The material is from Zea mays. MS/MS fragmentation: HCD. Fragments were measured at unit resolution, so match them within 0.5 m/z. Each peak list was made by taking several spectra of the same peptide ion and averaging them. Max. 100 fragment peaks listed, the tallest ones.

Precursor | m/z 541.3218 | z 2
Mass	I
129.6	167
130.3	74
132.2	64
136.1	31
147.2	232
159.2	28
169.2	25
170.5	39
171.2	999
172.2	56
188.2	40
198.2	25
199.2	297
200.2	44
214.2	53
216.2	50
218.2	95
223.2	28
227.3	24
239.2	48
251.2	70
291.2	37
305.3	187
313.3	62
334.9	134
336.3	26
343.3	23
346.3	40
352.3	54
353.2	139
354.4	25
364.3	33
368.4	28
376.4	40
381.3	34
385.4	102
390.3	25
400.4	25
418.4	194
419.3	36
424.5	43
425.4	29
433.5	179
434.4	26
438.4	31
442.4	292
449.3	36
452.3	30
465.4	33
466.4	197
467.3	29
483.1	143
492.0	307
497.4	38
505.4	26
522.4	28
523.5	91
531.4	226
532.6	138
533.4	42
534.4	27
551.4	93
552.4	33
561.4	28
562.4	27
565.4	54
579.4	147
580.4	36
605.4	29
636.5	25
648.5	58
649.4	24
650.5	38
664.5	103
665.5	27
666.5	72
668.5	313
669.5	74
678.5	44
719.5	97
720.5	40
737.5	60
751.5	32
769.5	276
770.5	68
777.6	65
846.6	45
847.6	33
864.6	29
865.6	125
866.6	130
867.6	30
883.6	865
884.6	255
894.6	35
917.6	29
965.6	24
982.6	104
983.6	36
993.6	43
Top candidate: VVNTHLLSAK - 0.99
Molecular formula: C48H84N14O14; Monoisotopic mass: 1080.6291 Da; Protein's organism: Zea mays
Peak annotations:
147.2	y1
171.2	a2
199.2	b2
218.2	y2
305.3	y3
313.3	b3
334.9	y6++
385.4	y7++
400.4	y4-H2O
418.4	y4
419.3	y4 13C
442.4	y8++
483.1	y9-H2O++
492.0	y9++
531.4	y5
551.4	b5
552.4	b5 13C
650.5	y6-H2O
664.5	b6
665.5	b6 13C
668.5	y6
669.5	y6 13C
751.5	y7-H2O
769.5	y7
770.5	y7 13C
777.6	b7
846.6	b8-H2O
864.6	b8
865.6	y8-H2O
866.6	y8-NH3
867.6	y8-NH3 13C
883.6	y8
884.6	y8 13C
917.6	b9-H2O
965.6	y9-NH3
982.6	y9
983.6	y9 13C